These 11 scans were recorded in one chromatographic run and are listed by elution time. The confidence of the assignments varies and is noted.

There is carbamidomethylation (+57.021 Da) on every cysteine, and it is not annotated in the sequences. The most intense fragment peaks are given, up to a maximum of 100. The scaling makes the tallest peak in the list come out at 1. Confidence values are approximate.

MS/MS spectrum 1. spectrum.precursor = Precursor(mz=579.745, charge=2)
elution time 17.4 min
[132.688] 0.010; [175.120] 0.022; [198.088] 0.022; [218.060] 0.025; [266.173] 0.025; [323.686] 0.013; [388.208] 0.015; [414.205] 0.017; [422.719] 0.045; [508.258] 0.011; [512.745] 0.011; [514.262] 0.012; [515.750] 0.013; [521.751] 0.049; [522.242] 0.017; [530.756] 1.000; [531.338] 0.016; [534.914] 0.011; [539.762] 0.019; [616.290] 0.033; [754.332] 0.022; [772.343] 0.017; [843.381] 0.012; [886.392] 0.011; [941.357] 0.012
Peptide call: SES[Phospho]EDSIRR (95%)
Residues the ladder does not order: S1-S3, S6-R8
What each peak is:
175.120,y1
266.173,y4^2
323.686,y5^2
388.208,y6^2
422.719,y7-H3PO4^2
530.756,precursor-H3PO4^2
531.338,y4
886.392,b8-H3PO4

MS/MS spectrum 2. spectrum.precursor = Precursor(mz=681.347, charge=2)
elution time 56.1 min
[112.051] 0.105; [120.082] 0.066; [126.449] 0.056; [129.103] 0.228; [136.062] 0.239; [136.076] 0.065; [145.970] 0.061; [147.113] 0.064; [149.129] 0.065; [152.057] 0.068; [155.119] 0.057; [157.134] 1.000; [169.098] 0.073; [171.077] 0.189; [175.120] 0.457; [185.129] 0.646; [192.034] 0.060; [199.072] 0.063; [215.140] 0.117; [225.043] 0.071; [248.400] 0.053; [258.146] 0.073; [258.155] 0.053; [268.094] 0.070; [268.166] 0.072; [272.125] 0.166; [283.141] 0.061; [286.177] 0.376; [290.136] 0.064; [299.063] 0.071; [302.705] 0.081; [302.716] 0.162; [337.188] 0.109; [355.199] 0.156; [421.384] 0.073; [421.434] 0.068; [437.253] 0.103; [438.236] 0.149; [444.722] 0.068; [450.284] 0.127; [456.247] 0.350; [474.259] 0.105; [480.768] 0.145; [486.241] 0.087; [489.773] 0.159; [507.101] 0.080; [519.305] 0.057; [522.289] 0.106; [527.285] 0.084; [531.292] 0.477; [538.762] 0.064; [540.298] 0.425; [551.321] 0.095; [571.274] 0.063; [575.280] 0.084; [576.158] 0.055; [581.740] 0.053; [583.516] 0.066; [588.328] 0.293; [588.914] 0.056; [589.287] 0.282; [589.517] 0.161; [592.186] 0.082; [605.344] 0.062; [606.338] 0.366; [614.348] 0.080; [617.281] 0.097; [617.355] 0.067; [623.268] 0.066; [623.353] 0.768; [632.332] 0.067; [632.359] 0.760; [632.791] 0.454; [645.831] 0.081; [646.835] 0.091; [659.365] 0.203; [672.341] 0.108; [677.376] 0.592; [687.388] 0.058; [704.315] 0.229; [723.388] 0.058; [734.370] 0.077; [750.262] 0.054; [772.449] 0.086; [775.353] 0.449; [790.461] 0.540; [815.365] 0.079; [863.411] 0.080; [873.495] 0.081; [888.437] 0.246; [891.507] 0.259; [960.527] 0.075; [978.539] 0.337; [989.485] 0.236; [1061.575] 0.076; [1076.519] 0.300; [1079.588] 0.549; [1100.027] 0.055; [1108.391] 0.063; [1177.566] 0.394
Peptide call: AITSTLASS[Phospho]FKR (98%)
Protein's organism: Homo sapiens
Residues the ladder does not order: F10-K11
What each peak is:
120.082,imm(F)
157.134,a2
175.120,y1
185.129,b2
215.140,int IT
268.166,b3-H2O
272.125,int TST-H2O
286.177,b3
290.136,int TST
355.199,b4-H2O
444.722,y7^2
450.284,y3
456.247,b5-H2O
474.259,b5
486.241,y8-H2O^2
489.773,y9-H3PO4^2
519.305,y4-H3PO4
538.762,y9^2
540.298,y10-H3PO4^2
589.287,y10^2
606.338,y5-H3PO4
617.281,y4
632.359,precursor-H3PO4^2
645.831,y11^2
672.341,precursor-H2O^2
677.376,y6-H3PO4
704.315,y5
775.353,y6
790.461,y7-H3PO4
888.437,y7
891.507,y8-H3PO4
978.539,y9-H3PO4
989.485,y8
1076.519,y9
1079.588,y10-H3PO4
1177.566,y10

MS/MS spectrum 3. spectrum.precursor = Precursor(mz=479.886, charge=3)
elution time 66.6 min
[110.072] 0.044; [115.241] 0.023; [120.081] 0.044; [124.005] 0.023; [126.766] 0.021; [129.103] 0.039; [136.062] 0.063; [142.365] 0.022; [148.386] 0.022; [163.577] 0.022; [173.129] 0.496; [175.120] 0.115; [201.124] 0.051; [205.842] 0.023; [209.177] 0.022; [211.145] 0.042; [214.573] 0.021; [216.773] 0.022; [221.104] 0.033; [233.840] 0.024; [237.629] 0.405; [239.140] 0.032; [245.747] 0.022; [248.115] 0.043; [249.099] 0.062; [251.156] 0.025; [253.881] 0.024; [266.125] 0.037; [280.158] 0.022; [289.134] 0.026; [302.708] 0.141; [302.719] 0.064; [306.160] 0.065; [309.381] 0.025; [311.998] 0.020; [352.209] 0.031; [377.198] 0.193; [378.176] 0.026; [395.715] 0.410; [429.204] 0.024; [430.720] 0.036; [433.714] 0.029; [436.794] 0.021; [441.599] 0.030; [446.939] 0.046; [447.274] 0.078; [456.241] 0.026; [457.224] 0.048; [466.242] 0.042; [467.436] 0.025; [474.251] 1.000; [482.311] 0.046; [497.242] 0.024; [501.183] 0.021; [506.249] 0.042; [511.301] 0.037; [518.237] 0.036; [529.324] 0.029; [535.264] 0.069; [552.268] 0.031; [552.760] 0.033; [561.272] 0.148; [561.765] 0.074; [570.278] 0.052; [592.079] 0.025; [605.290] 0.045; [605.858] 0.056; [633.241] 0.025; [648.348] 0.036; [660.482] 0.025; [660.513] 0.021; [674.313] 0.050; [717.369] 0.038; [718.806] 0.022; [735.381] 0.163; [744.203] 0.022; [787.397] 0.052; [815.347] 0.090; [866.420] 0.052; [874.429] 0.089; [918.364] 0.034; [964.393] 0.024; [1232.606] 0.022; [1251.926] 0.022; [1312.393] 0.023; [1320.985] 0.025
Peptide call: SIQHS[Phospho]ISMPAMR (70%) / SIQHSIS[Phospho]MPAMR (30%)
What each peak is, assuming the first:
110.072,imm(H)
173.129,a2
175.120,y1
201.124,b2
237.629,y4^2
266.125,int QH
289.134,y2-NH3
306.160,y2
377.198,y3
433.714,b8-H3PO4^2
456.241,y4-H2O
457.224,y4-NH3
466.242,b4
474.251,y4
506.249,y9-H3PO4^2
535.264,b5-H3PO4
570.278,y10-H3PO4^2
605.290,y5
633.241,b5
648.348,b6-H3PO4
674.313,y6-H2O
735.381,b7-H3PO4
787.397,y7-H2O
815.347,b7-H2O
866.420,b8-H3PO4
874.429,y8-H3PO4
964.393,b8

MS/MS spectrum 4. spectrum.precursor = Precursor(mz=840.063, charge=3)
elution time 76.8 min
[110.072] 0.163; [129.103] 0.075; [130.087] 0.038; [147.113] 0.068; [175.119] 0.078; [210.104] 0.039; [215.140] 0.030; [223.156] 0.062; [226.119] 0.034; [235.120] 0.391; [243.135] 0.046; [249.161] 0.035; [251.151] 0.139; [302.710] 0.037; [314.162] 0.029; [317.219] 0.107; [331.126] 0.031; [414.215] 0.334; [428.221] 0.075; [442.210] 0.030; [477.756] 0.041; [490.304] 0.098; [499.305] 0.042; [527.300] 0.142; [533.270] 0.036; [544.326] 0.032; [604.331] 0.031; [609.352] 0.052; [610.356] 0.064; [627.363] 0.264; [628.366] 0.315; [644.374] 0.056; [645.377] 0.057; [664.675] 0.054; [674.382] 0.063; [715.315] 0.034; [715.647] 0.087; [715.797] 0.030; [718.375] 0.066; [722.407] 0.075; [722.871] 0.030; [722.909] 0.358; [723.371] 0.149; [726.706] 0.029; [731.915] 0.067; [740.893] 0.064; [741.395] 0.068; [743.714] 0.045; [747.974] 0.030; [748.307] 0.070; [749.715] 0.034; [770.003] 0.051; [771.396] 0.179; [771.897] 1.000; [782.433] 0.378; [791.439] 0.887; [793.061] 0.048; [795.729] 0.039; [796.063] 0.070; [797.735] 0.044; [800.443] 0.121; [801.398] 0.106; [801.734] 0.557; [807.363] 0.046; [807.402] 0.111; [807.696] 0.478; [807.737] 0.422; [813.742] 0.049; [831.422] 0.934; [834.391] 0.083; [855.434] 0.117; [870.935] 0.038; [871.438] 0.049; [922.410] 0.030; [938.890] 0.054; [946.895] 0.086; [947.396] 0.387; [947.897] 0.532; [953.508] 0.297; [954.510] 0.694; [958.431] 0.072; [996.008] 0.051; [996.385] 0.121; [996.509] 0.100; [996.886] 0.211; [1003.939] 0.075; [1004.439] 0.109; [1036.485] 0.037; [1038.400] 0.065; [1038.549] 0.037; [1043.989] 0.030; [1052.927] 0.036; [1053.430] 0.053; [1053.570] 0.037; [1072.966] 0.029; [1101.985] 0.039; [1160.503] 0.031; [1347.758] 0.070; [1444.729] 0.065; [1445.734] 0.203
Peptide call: S[Phospho]SSSVHLMEPQTTVVHNATDGIK (70%) / SS[Phospho]SSVHLMEPQTTVVHNATDGIK (10%) / SSSS[Phospho]VHLMEPQTTVVHNATDGIK (5%) / SSS[Phospho]SVHLMEPQTTVVHNATDGIK (5%)
Protein's organism: Homo sapiens
What each peak is, assuming the first:
110.072,imm(H)
129.103,y1-H2O
130.087,y1-NH3
147.113,y1
317.219,y3
331.126,b4-H3PO4
428.221,y8^2
477.756,y9^2
604.331,y6
718.375,y7
740.893,y14^2
741.395,y14^2 M+1
807.402,precursor-H3PO4^3
834.391,precursor-NH3^3
855.434,y8
870.935,y16^2
871.438,y16^2 M+1
954.510,y9
996.008,y18^2
996.509,y18^2 M+1
1038.400,b9
1053.570,y10

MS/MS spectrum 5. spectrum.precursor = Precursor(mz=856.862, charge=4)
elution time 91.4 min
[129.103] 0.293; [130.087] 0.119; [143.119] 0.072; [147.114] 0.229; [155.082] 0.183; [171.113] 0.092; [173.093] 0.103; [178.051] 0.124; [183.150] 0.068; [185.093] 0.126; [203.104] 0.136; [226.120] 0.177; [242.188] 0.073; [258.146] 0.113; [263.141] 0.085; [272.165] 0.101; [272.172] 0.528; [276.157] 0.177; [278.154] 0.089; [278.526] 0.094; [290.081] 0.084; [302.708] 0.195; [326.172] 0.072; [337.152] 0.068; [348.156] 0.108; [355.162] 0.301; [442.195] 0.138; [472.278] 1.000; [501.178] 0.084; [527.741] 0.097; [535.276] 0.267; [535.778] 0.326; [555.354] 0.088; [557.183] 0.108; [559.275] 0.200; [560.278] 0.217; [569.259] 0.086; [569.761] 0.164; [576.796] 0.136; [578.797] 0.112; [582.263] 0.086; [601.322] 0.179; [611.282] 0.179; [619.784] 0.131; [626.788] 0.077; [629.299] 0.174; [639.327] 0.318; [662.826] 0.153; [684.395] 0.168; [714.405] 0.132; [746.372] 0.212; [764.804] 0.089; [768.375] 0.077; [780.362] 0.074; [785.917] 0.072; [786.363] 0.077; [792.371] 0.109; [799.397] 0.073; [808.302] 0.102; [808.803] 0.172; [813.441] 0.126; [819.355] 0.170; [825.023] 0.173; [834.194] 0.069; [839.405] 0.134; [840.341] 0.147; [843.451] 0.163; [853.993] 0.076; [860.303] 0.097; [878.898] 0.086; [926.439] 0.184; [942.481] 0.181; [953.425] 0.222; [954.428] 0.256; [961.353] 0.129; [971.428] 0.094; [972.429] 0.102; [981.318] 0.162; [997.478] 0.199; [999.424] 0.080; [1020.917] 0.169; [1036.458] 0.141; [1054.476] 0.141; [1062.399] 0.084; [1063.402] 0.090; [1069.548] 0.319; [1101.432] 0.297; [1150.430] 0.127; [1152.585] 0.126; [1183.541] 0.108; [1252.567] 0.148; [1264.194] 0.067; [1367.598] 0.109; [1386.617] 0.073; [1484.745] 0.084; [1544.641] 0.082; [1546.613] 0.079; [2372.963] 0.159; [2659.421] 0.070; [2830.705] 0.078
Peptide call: GPAESPDEGITTTEGEGECEQT[Phospho]PEELEPVEK (98%)
Protein's organism: Homo sapiens
Residues the ladder does not order: G1-P2, P6-G9, T12-T22, P23-E24, P28-V29
What each peak is:
129.103,y1-H2O
130.087,y1-NH3
147.114,y1
155.082,b2
226.120,b3
258.146,y2-H2O
276.157,y2
326.172,int EPV
337.152,b4-H2O
355.162,b4
442.195,b5
472.278,y4
535.276,y9^2
535.778,y9^2 M+1
576.796,y10-H3PO4^2
601.322,y5
714.405,y6
840.341,b9
843.451,y7
953.425,b10
954.428,b10 M+1
971.428,y17-H3PO4^2
1036.458,b11-H2O
1054.476,b11
1069.548,y9
1152.585,y10-H3PO4
1367.598,b14-H2O

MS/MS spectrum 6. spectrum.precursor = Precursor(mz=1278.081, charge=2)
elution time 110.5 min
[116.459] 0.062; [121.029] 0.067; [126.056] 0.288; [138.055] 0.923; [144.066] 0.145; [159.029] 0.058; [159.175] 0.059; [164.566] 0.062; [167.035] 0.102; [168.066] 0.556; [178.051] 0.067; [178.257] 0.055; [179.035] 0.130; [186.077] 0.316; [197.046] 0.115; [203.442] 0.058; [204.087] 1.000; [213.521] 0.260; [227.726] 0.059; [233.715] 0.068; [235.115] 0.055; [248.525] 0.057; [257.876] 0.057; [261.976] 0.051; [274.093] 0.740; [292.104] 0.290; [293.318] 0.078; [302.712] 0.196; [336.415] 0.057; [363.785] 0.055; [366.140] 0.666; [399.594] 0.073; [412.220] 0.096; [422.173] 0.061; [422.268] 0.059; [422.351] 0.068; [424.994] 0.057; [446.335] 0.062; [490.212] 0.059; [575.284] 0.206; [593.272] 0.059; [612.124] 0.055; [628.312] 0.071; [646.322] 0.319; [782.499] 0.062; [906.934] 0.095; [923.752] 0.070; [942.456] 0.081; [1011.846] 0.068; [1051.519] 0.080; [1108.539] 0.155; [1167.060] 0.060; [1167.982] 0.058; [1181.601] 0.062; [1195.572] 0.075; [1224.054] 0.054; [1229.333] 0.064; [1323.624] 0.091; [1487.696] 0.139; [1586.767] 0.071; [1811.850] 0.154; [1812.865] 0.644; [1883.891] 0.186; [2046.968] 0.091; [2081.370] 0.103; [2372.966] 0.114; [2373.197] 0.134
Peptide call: S[Phospho]TGALYAPEVYGASGPGYGISQSSR (90%)
Protein's organism: Homo sapiens
Residues the ladder does not order: S1-A7, P8-Y11, G12-A13, P16-R25
What each peak is:
412.220,b5-H3PO4
575.284,b6-H3PO4
646.322,b7-H3PO4
1051.519,y10
1108.539,y11
1195.572,y12
1323.624,y14
1811.850,y18

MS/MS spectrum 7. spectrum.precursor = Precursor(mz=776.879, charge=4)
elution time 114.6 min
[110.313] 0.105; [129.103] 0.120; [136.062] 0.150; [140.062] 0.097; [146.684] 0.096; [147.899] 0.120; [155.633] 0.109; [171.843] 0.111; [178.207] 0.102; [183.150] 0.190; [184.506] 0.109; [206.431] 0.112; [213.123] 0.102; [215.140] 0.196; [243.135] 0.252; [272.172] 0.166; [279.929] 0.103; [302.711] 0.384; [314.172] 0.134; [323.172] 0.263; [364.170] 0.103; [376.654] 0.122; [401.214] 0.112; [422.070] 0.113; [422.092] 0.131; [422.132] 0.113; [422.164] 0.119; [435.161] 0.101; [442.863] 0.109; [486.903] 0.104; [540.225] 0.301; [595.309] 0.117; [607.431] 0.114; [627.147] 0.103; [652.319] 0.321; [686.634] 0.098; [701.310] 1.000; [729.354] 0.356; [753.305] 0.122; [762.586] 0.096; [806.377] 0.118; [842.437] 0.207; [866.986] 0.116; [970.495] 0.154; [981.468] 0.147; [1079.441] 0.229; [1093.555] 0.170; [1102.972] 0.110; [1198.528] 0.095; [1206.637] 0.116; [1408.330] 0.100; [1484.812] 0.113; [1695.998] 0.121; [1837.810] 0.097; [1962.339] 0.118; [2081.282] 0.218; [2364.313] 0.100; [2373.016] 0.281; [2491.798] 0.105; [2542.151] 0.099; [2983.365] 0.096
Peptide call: LEAPPSPSLGSGLGTEPLPPQPTEPSS[Phospho]PER (70%) / LEAPPSPSLGSGLGTEPLPPQPTEPS[Phospho]SPER (20%)
Protein's organism: Homo sapiens
What each peak is, assuming the first:
215.140,a2
243.135,b2
314.172,b3
323.172,int PPQ
376.654,y6^2
401.214,y3
540.225,y9^2
595.309,b6
652.319,y12-H3PO4^2
701.310,y12^2
806.377,y14^2
981.468,y9-H3PO4
1079.441,y9
1093.555,b12
1206.637,b13

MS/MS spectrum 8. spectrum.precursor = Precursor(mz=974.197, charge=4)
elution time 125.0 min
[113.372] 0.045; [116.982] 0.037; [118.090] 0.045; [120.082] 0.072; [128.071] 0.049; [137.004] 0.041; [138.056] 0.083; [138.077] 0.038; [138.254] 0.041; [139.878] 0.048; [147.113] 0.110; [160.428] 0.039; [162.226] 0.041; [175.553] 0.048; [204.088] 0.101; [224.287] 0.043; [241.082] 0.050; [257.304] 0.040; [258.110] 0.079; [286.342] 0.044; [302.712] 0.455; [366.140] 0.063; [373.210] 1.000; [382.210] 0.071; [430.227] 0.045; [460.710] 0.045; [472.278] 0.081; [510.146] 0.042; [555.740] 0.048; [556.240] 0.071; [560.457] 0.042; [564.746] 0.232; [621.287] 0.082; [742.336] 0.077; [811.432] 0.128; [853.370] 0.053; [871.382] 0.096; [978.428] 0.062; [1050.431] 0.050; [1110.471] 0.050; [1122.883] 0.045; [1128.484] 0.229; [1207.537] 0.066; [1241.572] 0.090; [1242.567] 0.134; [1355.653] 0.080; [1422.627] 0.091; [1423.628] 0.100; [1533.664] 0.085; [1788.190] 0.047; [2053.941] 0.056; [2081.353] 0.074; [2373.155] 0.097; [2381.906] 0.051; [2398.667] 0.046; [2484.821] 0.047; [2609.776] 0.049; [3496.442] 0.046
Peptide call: QQGLEDAEQELLSDDASSVSQIQSQTQS[Phospho]PQNVPEK (90%)
Protein's organism: Homo sapiens
Residues the ladder does not order: Q1-A7, Q9-E10, L12-Q23, S24-Q25, T26-Q27, P29-N31, P33-E34
What each peak is:
147.113,y1
258.110,int EQ
373.210,y3
472.278,y4
742.336,b7
811.432,y7
853.370,b8-H2O
871.382,b8
978.428,y8
1110.471,b10-H2O
1128.484,b10
1207.537,y10
1241.572,b11
1242.567,b11 M+1
1422.627,y12
1423.628,y12 M+1
1533.664,y13-NH3

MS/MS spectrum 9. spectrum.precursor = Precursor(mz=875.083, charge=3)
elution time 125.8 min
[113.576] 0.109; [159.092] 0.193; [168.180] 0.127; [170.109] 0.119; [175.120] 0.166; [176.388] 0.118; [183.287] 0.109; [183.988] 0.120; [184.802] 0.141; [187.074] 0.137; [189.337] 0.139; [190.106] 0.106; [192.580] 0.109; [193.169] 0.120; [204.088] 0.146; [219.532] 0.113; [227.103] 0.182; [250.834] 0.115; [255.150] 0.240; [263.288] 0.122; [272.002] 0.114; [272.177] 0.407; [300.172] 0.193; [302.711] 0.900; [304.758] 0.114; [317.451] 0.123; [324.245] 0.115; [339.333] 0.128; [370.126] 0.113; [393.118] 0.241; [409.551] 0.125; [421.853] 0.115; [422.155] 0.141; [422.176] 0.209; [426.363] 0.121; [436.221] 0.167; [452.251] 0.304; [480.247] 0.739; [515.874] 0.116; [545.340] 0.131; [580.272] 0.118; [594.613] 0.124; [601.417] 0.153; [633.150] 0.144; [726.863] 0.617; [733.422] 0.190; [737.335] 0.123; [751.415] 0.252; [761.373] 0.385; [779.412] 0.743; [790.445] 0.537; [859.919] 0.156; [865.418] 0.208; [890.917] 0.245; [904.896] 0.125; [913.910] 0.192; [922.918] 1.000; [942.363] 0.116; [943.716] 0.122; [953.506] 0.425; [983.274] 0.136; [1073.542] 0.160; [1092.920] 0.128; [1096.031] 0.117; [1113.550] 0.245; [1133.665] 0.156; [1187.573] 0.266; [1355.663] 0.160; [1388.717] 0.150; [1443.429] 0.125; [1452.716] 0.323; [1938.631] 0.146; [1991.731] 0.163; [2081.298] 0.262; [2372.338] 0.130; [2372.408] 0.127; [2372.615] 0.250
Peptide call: WLPEGPVPQS[Phospho]PPASM[Oxidation]YGSTGSLLR (90%)
Protein's organism: Homo sapiens
Residues the ladder does not order: W1-L2, P3-V7, P8-S10, P12-A13, S14-M15, S18-T19, G20-L23
What each peak is:
159.092,imm(W)
175.120,y1
272.177,a2
300.172,b2
393.118,int PQS[Phospho]
480.247,int PEGPV
545.340,y5
726.863,y14^2
733.422,y7
751.415,a7
761.373,y15-H3PO4^2
779.412,b7
790.445,y8
890.917,y17-CH4SO^2
913.910,y17-H2O^2
922.918,y17^2
953.506,y9
1073.542,b10-H3PO4
1113.550,y22-H3PO4^2
1187.573,y11
1355.663,y13
1388.717,y14-CH4SO
1452.716,y14

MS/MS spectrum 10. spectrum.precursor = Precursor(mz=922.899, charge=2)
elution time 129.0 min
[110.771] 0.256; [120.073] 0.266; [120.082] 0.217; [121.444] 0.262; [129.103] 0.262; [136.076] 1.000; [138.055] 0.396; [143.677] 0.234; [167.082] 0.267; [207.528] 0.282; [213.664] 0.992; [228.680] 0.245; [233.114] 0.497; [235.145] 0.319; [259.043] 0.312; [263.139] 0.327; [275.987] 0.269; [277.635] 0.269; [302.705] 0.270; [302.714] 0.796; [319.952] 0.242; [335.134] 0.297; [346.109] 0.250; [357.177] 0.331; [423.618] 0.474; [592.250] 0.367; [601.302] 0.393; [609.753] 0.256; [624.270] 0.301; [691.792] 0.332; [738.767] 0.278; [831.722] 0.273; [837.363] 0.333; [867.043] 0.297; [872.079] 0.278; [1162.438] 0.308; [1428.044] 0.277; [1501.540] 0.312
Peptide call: ILDQMPAT[Phospho]PSSPMYVD (35%) / ILDQMPATPSS[Phospho]PMYVD (10%) / ILDQMPATPS[Phospho]SPMYVD (10%)
What each peak is, assuming the first:
136.076,imm(Y)
233.114,y2
601.302,b5
624.270,y5

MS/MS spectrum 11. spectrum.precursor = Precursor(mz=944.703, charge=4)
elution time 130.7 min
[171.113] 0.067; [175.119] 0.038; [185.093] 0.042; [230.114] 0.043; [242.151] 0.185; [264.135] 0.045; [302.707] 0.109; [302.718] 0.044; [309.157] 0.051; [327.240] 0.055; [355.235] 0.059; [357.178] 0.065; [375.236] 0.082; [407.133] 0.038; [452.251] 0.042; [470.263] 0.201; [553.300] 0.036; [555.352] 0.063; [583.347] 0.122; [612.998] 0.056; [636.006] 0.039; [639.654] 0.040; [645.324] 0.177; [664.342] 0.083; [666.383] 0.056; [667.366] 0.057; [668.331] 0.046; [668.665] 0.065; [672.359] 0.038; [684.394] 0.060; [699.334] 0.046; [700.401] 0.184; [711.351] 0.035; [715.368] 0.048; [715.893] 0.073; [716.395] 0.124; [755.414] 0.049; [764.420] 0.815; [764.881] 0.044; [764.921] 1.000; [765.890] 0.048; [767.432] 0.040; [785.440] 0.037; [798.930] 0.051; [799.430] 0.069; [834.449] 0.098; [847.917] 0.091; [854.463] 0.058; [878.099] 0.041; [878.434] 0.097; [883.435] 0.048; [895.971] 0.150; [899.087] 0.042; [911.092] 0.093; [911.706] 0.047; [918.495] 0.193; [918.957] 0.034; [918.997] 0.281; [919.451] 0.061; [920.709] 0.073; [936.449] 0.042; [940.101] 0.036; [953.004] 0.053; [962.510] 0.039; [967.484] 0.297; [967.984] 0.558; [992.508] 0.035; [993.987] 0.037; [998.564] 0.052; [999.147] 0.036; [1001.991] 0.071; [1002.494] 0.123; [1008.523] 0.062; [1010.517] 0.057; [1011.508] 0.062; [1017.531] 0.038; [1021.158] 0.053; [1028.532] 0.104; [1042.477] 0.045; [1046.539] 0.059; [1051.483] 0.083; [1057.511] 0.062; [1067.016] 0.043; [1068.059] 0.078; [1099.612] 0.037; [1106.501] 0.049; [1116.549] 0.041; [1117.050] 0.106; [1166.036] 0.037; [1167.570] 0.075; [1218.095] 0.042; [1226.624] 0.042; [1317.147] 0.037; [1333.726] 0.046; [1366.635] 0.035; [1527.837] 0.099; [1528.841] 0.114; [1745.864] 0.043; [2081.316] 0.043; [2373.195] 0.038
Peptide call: IGALDLTTSSSPTTTTQS[Phospho]PAAS[Phospho]PPPHTGQIPLDLSR (95%)
Protein's organism: Homo sapiens
Residues the ladder does not order: I1-G2, P12-S18, P25-H26, G28-I30, P31-D33, L34-S35
What each peak is:
171.113,b2
175.119,y1
185.093,int SP
230.114,int TQ
242.151,b3
327.240,a4
355.235,b4
357.178,int GALD
375.236,y3
407.133,int S[Phospho]PAA
452.251,b5-H2O
470.263,b5
555.352,a6
583.347,b6
645.324,y18^3
666.383,b7-H2O
667.366,y12^2
684.394,b7
700.401,y6
715.893,y13^2
716.395,y13^2 M+1
755.414,y14-H2O^2
764.420,y14^2
764.921,y14^2 M+1
767.432,b8-H2O
785.440,b8
798.930,y15-H3PO4^2
799.430,y15-H3PO4^2 M+1
834.449,y16-H3PO4^2
847.917,y15^2
854.463,b9-H2O
883.435,y16^2
918.495,y18-H3PO4^2
918.957,y17^2
918.997,y18-H3PO4^2 M+1
919.451,y17^2 M+1
967.484,y18^2
967.984,y18^2 M+1
998.564,y9
1001.991,y19-H3PO4^2
1002.494,y19-H3PO4^2 M+1
1028.532,b11-H2O
1042.477,y19-NH3^2
1046.539,b11
1099.612,y10
1106.501,y20-NH3^2
1116.549,y21-H3PO4^2
1117.050,y21-H3PO4^2 M+1
1226.624,b13-H2O
1333.726,y12
1527.837,y14
1528.841,y14 M+1

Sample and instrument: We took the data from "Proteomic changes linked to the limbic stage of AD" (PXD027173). organism=Homo sapiens. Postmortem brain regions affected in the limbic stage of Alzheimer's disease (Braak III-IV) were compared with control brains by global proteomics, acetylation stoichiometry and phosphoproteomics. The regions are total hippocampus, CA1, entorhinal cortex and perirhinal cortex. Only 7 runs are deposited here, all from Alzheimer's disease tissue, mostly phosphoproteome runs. Sample conditions: material: brain tissue, perirhinal cortex; clinical group: Alzheimer's disease (Braak stage III-IV); extract: Fe(III)-IMAC phosphopeptide enrichment. The digest was prepared with trypsin. Spectra were acquired by HCD fragmentation; the instrument was Q Exactive HF.